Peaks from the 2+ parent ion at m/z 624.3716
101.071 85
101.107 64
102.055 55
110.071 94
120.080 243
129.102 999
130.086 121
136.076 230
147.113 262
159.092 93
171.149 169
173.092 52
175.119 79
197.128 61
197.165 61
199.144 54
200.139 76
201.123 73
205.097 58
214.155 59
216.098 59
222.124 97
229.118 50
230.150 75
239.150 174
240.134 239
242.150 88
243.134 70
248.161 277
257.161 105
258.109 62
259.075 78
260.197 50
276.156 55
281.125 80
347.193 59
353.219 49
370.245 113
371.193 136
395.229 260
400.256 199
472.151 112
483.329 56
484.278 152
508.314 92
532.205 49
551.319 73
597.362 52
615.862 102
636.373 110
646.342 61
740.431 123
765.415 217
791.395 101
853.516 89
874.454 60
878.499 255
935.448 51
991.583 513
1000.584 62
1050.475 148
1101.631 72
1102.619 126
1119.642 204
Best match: KQLIEQIFTK, probability 0.99
Modified residues: none; Monoisotopic mass: 1246.7285 Da; Mass error: +0.1 ppm; Matched intensity: 70%; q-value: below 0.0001; Neutral mass: 1246.729 Da; Order not fixed by the main ion series: none
Matched peaks: 101.071 immonium Q; 101.107 a1; 102.055 immonium E; 120.080 immonium F; 129.102 y1-H2O; 130.086 y1-NH3; 147.113 y1; 214.155 int QL-CO; 230.150 y2-H2O; 239.150 b2-H2O; 240.134 b2-NH3; 242.150 int QL; 243.134 int IE; 248.161 y2; 257.161 b2; 258.109 int EQ; 353.219 b3-NH3; 370.245 b3; 371.193 int IEQ; 395.229 y3; 483.329 b4; 484.278 int QLIE; 508.314 y4; 551.319 b9 2+; 615.862 parent-NH3 2+; 636.373 y5; 740.431 b6; 765.415 y6; 853.516 b7; 878.499 y7; 991.583 y8; 1000.584 b8; 1101.631 b9; 1102.619 y9-NH3; 1119.642 y9

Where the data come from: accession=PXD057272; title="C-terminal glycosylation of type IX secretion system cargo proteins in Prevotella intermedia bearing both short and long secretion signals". This sample is of Prevotella intermedia ATCC 25611 = DSM 20706 origin. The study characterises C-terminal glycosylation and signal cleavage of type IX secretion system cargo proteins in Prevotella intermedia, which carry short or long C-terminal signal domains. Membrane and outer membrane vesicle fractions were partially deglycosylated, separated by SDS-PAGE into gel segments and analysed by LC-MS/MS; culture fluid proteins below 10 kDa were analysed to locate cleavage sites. enzyme=trypsin. The measurements were made on Orbitrap Fusion Lumos.